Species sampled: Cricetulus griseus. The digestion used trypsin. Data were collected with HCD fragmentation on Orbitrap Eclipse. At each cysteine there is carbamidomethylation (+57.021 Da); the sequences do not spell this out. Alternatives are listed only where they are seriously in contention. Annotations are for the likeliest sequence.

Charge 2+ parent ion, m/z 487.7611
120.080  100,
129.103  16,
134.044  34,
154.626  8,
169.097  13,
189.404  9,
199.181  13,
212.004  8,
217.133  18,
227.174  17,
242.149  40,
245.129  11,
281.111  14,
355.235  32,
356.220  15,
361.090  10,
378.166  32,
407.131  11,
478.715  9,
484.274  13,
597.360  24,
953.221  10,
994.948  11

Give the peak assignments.
134.044 = y1+, 281.111 = y2+, 378.166 = y3+, 242.149 = b2+, 355.235 = b3+, 597.360 = b5+, 199.181 = internal LL-CO, 217.133 = internal PF-CO, 227.174 = internal LL, 245.129 = internal PF, 356.220 = internal LLE, 484.274 = internal QLLE, 120.080 = F immonium

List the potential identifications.
LQLLEPFD
ID confidence: 98%
Alternative assignments: nothing close

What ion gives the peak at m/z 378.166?
The peak at m/z 378.166 is the ion y3+, which here means the last 3 residues (PFD), charge 1+.

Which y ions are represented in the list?
y1, y2 and y3.

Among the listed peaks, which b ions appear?
b2, b3 and b5.

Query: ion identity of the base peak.
What appears at m/z 120.080 is F immonium, namely the immonium ion of phenylalanine.